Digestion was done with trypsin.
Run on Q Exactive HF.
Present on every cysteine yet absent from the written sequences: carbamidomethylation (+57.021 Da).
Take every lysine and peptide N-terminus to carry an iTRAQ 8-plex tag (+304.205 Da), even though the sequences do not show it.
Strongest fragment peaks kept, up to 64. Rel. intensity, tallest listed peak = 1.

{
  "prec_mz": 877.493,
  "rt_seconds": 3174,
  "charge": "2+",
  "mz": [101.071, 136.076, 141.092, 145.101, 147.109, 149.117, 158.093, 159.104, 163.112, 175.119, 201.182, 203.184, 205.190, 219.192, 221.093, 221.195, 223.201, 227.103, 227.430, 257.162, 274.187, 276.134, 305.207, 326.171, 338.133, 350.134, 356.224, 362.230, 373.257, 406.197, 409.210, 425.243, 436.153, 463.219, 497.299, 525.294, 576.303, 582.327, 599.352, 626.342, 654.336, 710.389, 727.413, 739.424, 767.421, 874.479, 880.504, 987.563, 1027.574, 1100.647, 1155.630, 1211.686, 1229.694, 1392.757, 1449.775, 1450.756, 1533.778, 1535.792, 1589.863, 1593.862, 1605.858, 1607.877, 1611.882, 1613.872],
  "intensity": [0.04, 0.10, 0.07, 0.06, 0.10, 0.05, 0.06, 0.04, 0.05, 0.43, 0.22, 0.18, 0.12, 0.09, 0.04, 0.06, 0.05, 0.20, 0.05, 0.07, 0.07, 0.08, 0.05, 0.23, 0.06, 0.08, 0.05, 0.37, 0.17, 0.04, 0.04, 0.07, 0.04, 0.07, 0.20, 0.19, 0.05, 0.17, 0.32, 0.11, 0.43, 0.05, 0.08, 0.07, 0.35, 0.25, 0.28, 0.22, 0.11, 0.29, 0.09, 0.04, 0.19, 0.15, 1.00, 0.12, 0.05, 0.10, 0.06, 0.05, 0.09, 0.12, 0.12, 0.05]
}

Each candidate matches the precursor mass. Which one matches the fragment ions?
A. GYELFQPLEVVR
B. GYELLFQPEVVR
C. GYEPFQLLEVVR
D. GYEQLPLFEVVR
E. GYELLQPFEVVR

Answer: B, GYELLFQPEVVR. Matched b and y ions stand at 11 for A, 17 for B, 9 for C, 9 for D and 13 for E.

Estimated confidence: 0.99
Fragment matches: 101.071 -> imm Q | 136.076 -> imm Y | 158.093 -> y(1)-NH3 | 175.119 -> y(1) | 227.103 -> internal-PE | 257.162 -> y(2)-NH3 | 274.187 -> y(2) | 276.134 -> internal-FQ | 326.171 -> internal-PEV | 356.224 -> y(3)-NH3 | 362.230 -> b(1) | 373.257 -> y(3) | 406.197 -> internal-YEL | 497.299 -> a(2) | 525.294 -> b(2) | 582.327 -> y(5)-NH3 | 599.352 -> y(5) | 626.342 -> a(3) | 654.336 -> b(3) | 710.389 -> y(6)-NH3 | 727.413 -> y(6) | 767.421 -> b(4) | 874.479 -> y(7) | 880.504 -> b(5) | 987.563 -> y(8) | 1027.574 -> b(6) | 1100.647 -> y(9) | 1155.630 -> b(7) | 1211.686 -> y(10)-H2O | 1229.694 -> y(10) | 1392.757 -> y(11)